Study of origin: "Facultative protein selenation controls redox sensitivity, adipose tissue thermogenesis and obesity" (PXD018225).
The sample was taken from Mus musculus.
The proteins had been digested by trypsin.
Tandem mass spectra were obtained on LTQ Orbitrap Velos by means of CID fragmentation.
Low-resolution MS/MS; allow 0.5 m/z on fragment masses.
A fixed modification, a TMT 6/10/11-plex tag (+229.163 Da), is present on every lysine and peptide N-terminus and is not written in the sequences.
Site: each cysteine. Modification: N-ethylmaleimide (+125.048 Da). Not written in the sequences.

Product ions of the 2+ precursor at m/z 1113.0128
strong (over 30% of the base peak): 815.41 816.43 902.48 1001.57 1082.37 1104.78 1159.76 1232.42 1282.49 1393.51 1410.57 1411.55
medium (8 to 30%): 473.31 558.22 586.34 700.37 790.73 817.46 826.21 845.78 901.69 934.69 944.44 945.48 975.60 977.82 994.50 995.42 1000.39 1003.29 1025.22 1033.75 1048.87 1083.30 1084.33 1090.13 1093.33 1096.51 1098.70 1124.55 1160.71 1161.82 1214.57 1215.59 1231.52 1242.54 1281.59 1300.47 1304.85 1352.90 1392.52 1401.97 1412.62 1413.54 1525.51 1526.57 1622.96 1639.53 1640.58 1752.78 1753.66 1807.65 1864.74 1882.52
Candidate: NELNDESAECFAEMLR - 90%
Calculated mass: 2223.9979 Da
Error: +5.9 ppm
Bond coverage: 6 of 15
Protein: Nucleotide-binding oligomerization domain-containing protein 1 (Nod1, Q8BHB0)
Position in protein: 878-893
Taxon: Mus musculus
Observed mass: 2224.011 Da
Stretches of unproven order: N1-E2, S7-E9, C10-R16
Fragment annotation: 473.31 -> b2 | 558.22 -> a3 | 586.34 -> b3 | 700.37 -> b4 | 815.41 -> b5 | 816.43 -> b5 isotope | 944.44 -> b6 | 945.48 -> b6 isotope | 994.50 -> y7 | 1214.57 -> b9-17 | 1231.52 -> b9 | 1281.59 -> y10 | 1410.57 -> y11 | 1525.51 -> y12 | 1639.53 -> y13 | 1752.78 -> y14 | 1864.74 -> y15-17